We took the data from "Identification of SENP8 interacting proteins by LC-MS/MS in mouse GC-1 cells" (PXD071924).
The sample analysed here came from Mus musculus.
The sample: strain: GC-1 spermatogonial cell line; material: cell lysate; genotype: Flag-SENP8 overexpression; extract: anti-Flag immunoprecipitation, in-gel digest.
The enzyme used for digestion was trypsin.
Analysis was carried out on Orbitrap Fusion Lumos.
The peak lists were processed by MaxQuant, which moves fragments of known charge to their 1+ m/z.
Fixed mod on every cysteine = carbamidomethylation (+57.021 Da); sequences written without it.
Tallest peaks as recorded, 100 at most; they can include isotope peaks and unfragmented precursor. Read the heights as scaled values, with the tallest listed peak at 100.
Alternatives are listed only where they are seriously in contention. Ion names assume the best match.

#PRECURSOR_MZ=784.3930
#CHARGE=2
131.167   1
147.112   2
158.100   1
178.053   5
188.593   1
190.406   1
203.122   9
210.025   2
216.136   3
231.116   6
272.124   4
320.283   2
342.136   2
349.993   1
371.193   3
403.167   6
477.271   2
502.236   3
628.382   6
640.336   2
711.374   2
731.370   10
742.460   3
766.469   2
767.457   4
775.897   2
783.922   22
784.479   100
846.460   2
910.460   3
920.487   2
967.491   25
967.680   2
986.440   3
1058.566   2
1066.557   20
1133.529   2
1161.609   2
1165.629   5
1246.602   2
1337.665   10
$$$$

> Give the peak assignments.
147.11 y1 +K; 477.27 y5; 640.34 y6 +Y; 711.37 y7 +A; 910.46 y9 +AQ; 967.49 y10 +G; 1066.56 y11 +V; 1165.63 y12 +V; 1337.67 y14 +GD; 231.12 b2 +MV; 403.17 b4 +GD; 502.24 b5 +V; 203.12 a2; 775.90 parent-NH3++; 272.12 internal VGD; 371.19 internal VGDV

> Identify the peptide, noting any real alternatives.
MVGDVVGAQAYASTAK [confident, 99%]

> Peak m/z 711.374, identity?
The peak at m/z 711.374 is assigned to y7, which represents the last 7 residues (AYASTAK), charge 1+.

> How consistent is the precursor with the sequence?
Against the calculated m/z of 784.3929, the error is +0.2 ppm.

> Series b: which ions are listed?
b2, b4 and b5.

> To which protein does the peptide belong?
Interferon-induced transmembrane protein 2 (Ifitm2, Q99J93), residues 88 to 103.